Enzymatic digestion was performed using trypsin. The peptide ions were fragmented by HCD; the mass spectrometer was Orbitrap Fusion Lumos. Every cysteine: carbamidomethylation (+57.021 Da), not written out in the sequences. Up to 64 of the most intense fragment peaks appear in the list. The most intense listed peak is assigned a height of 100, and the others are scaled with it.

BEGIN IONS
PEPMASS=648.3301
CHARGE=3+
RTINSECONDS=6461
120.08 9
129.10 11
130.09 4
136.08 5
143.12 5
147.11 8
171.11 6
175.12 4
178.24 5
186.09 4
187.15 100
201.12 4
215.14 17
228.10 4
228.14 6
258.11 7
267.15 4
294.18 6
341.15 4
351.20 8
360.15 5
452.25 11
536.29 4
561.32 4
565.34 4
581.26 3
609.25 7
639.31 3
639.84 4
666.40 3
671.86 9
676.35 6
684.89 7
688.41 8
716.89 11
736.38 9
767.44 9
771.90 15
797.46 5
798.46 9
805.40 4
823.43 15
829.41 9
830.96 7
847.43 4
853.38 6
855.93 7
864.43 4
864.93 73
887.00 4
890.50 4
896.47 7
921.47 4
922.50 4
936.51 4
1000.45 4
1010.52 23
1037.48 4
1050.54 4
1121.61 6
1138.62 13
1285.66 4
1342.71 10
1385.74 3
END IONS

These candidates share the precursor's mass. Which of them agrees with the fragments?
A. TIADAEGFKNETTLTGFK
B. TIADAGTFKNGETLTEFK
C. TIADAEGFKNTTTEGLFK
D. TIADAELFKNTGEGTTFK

(A)
Match counts for b and y ions: 18 for A, 8 for B, 14 for C and 10 for D.

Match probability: 99%
Annotated peaks:
- 120.08: immonium F
- 129.10: y1-H2O
- 130.09: y1-NH3
- 147.11: y1
- 187.15: a2
- 215.14: b2
- 258.11: ADA internal
- 294.18: y2
- 351.20: y3
- 452.25: y4
- 565.34: y5
- 639.31: b12++
- 666.40: y6
- 671.86: y12++
- 736.38: y13++
- 767.44: y7
- 771.90: y14++
- 829.41: y15++
- 855.93: y16-H2O++
- 864.93: y16++
- 896.47: y8
- 921.47: y17++
- 1010.52: y9
- 1121.61: y10-NH3
- 1138.62: y10
- 1342.71: y12